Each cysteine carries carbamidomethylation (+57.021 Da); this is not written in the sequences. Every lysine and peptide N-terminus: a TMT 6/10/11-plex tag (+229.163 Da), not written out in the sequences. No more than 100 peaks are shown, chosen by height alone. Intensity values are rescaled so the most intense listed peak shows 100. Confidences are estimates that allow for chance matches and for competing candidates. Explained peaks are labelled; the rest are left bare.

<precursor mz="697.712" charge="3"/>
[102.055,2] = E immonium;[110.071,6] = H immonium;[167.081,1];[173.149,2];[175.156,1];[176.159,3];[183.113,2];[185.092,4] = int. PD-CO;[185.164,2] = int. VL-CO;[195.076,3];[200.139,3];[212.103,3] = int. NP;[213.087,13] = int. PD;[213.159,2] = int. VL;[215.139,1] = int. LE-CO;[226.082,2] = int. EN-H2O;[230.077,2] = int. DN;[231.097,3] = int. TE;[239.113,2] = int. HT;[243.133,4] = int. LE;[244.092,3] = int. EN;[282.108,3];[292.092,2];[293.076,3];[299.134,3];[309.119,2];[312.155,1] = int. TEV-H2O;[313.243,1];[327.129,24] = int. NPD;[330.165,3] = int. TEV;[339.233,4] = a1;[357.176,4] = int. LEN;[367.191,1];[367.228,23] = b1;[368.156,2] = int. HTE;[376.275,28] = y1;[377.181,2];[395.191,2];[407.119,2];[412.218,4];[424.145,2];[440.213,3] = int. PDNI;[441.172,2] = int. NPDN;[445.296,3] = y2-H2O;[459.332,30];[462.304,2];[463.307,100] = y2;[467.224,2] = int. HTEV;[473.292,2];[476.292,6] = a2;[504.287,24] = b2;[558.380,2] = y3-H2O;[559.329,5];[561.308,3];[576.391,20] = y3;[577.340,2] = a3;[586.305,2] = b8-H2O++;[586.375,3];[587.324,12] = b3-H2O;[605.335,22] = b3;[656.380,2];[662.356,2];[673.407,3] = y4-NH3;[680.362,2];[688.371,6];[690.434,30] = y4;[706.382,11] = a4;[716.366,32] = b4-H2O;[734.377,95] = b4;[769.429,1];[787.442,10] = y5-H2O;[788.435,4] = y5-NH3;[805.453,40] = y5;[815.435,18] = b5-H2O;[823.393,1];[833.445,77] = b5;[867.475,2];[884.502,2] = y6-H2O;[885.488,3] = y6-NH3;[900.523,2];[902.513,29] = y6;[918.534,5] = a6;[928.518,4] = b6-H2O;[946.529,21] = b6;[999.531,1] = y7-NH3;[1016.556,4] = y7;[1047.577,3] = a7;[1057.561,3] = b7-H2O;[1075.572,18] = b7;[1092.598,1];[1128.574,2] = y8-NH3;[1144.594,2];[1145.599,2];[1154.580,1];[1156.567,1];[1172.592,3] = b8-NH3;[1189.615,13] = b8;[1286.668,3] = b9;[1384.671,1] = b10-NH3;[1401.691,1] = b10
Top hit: HHTEVLENPDNISK - 0.99
Modifications: only the fixed ones; Molecular formula: C85[13C]8H149N23[15N]2O29; Calculated mass: 2090.1162 Da; Cleavages seen: 13 of 13; Source protein: Flotillin-like protein FloA (floA, Q99TS3); Protein positions: 187-200; Precursor neutral mass: 2090.114 Da; Stretches of unproven order: none

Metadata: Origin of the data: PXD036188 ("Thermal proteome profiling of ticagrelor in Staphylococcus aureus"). Species of origin: Staphylococcus aureus. Conditions of this sample: tmt mix: ticagrelor doses and temperatures (2D thermal proteome profiling). Digestion was done with trypsin. Instrument used: Q Exactive.